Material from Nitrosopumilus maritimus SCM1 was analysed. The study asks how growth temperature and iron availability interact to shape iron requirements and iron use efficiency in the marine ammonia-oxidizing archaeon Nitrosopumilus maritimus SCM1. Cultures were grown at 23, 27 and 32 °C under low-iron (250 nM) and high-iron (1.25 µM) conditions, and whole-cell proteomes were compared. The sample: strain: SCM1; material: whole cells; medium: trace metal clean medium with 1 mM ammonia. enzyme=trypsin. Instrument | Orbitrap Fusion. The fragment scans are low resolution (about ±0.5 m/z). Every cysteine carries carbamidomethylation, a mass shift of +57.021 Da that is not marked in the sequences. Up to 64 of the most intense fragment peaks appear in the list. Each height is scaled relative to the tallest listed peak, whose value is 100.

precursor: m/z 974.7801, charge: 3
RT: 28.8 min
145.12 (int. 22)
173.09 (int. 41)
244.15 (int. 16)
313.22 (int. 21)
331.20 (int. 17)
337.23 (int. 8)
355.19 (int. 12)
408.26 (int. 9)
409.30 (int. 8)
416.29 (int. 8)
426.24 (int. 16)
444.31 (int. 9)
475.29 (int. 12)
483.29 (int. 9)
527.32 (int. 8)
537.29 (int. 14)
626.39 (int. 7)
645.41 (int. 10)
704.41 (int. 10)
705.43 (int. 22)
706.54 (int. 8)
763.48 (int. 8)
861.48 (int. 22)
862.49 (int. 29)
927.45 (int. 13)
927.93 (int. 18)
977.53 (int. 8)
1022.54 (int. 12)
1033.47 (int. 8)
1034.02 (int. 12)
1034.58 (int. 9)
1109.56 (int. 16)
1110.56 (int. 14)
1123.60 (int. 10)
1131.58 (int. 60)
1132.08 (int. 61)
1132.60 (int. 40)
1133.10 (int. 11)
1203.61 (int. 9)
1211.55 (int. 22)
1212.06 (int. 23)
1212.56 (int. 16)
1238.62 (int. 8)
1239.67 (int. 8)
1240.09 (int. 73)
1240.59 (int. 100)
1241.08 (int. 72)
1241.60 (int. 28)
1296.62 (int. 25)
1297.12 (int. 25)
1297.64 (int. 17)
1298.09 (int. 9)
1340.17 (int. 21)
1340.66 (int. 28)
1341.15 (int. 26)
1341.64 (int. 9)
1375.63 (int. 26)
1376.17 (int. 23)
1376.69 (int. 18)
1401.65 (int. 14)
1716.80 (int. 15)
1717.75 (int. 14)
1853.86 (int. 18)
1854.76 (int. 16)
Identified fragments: 475.29: y4, 645.41: y6, 862.49: y8, 1022.54: y9, 1109.56: y10, 1238.62: y11, 1401.65: y12, 1716.80: y15, 1853.86: y16, 927.45: y16^2, 1033.47: y18^2, 1131.58: y20^2, 1211.55: y21^2, 1240.09: y22^2, 1296.62: y23^2, 1340.17: y24^2, 1375.63: y25^2, 173.09: b2, 244.15: b3, 331.20: b4, 444.31: b5, 313.22: b4-18, 426.24: b5-18, 483.29: b6-18, 145.12: a2, 416.29: a5, 1110.56: y10 iso1, 1717.75: y15 iso1, 1854.76: y16 iso1
ID: TAASLGCPVLVHAEDYESCGCGIQTAR
Estimated probability: 0.99
Formula: C120H192N36O43S3; Theoretical neutral mass: 2921.3106 Da; Precursor mass error: +2.7 ppm; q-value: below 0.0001; From protein: Dihydropyrimidinase (Nmar_0214, A9A2Y2); Organism: Nitrosopumilus maritimus; Measured neutral mass: 2921.318 Da; Order taken from the database: T1-A2, P8-V9, L10-V11, A13-D15, G20-C21, G22-I23, Q24-R27